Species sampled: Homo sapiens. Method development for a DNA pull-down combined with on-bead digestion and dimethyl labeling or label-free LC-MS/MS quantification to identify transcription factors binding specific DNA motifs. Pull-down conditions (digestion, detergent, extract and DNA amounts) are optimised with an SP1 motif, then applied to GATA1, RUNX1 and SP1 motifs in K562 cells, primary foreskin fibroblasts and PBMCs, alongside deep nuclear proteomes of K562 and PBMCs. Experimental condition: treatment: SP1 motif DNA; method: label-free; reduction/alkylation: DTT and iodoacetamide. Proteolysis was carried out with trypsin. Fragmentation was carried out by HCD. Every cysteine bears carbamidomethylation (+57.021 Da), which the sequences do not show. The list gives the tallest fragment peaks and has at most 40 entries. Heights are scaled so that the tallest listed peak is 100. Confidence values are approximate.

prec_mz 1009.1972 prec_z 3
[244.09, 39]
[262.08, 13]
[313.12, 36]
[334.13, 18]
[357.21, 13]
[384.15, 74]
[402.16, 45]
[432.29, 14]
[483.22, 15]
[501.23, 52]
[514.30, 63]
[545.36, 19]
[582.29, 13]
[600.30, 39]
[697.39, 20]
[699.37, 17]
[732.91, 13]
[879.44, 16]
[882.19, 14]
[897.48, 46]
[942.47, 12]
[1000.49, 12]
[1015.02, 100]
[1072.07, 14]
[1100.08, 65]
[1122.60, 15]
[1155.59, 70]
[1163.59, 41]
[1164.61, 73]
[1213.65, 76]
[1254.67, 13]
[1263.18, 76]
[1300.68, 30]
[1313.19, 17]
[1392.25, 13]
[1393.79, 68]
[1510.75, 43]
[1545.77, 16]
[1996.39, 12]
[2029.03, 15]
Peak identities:
mz,ion
432.29,y4
545.36,y5 +L
1163.59,y10
582.29,y10 2+
1300.68,y11 +H
2029.03,y18
1015.02,y18 2+
1100.08,y20 2+ +GL
1213.65,y22 2+ +VQ
1263.18,y23 2+ +V
244.09,b2 +DQ
402.16,b4 +SA
501.23,b5 +V
600.30,b6 +V
699.37,b7 +V
1155.59,y21-NH3 2+
1254.67,y23-NH3 2+
313.12,b3-H2O
384.15,b4-H2O
483.22,b5-H2O
357.21,int SAVV
Peptide candidates: {"DQSAVVVQGLPEGVAFKHPENYDLATLK": "90%"}
Modifications: none | Calculated monoisotopic mass: 3024.5557 Da | Share of listed intensity explained: 63% | Bonds covered: 11 of 27 | Protein match: General transcription factor II-I (GTF2I, P78347) | Protein positions: 144-171 | Taxon: Homo sapiens | Measured neutral mass: 3024.570 Da | Stretches of unproven order: D1-Q2, S3-A4, G9-L10, P11-K17, P19-D23, A25-K28